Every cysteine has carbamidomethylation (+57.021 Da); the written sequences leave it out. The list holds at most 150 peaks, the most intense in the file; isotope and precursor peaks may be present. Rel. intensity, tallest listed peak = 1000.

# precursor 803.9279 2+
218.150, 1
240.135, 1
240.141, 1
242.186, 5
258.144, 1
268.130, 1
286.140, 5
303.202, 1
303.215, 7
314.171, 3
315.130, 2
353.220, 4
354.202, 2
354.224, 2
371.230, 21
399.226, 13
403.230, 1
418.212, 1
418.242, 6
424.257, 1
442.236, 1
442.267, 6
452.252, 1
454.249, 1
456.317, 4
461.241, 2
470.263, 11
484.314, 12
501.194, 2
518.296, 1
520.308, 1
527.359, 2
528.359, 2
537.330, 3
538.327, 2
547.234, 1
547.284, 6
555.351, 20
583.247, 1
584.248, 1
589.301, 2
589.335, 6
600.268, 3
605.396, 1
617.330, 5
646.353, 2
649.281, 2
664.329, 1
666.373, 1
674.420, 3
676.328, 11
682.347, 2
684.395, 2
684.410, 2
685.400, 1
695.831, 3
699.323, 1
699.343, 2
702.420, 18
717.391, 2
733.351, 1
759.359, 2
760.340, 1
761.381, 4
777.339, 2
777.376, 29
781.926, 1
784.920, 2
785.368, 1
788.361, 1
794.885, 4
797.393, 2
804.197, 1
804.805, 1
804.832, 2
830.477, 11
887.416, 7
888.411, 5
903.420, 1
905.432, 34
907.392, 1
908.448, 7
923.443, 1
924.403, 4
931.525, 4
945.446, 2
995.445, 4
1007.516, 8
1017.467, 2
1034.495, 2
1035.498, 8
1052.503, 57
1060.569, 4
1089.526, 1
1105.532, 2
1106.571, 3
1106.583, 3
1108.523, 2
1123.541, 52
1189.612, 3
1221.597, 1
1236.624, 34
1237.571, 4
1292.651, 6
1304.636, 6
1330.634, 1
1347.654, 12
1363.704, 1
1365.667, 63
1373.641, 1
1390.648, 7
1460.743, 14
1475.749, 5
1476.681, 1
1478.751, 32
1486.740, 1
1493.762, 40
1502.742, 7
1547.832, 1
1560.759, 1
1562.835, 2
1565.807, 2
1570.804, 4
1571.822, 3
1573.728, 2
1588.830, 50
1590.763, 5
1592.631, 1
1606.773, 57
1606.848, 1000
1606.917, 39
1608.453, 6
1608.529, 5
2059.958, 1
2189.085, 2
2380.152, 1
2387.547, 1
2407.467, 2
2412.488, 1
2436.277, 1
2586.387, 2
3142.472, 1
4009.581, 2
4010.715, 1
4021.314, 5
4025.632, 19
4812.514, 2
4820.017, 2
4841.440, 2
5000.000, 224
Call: LKELAFQTEEDRK (confident)
Modifications: none
Molecular formula: C70H115N19O24
Calculated monoisotopic mass: 1605.8362 Da
Bonds covered: 12 of 12
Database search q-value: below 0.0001
Ion assignments:
y2	303.22
y3	418.24
y4	547.28
y5	676.33
y6	777.38
y7	905.43
y8	1052.50
y9	1123.54
y10	1236.62
y11	1365.67
y12	1493.76
b2	242.19
b3	371.23
b4	484.31
b5	555.35
b6	702.42
b7	830.48
b8	931.53
b9	1060.57
b10	1189.61
b11	1304.64
b12	1460.74
y6-18	759.36
y7-18	887.42
y8-18	1034.50
y9-18	1105.53
y11-18	1347.65
y12-18	1475.75
b3-18	353.22
b3-17	354.20
b6-18	684.41
a4	456.32
a5	527.36
a6	674.42
precursor	1606.85
int(ELA)	314.17
int(KELA)	442.27
int(ELAF)	461.24
b3-18+i	354.22
y7-18+i	888.41

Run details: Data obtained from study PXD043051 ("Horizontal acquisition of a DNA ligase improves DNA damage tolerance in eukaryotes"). The sample comes from Adineta vaga. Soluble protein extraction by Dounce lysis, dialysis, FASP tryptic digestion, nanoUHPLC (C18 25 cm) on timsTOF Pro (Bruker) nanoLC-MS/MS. Sample details: material: whole animal soluble protein extract. The proteins had been digested by trypsin. Instrument: timsTOF Pro.